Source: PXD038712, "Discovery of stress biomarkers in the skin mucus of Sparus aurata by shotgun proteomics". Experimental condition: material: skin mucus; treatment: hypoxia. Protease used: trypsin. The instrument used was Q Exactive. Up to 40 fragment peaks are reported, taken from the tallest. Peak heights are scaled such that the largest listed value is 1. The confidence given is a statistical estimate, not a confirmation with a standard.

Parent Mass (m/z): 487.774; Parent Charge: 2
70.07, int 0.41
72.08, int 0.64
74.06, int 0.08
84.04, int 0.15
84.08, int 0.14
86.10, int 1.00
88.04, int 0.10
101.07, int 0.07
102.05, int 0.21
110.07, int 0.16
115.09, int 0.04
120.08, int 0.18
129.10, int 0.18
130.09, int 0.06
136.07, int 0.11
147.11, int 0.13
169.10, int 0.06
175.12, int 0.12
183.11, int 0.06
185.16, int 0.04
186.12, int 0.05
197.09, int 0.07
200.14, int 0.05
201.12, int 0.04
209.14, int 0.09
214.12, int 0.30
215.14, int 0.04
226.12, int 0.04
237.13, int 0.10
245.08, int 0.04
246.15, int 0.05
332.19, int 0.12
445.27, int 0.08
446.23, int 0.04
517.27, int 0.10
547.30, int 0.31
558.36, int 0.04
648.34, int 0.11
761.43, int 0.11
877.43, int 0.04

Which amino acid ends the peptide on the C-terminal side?
Arginine, written R.

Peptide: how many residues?
8 residues long.

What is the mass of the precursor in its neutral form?
By the relation M = (m/z − 1.00728) × 2, M is 973.533 Da.

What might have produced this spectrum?
VNLTPQFR - 99%

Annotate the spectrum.
70.07 (imm(P)), 72.08 (imm(V)), 74.06 (imm(T)), 84.04 (imm(Q-NH3)), 86.10 (imm(L/I)), 101.07 (imm(Q)), 120.08 (imm(F)), 175.12 (y1), 186.12 (a2), 197.09 (b2-NH3), 214.12 (b2), 215.14 (internal LT), 226.12 (internal PQ), 547.30 (y4), 648.34 (y5), 761.43 (y6)

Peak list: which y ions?
y1, y4, y5 and y6.

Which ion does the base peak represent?
m/z 86.10 is labelled imm(L/I), which refers to the immonium ion of leucine or isoleucine.

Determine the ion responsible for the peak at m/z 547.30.
m/z 547.30 is identified as y4, representing the last 4 residues (PQFR), charge 1+.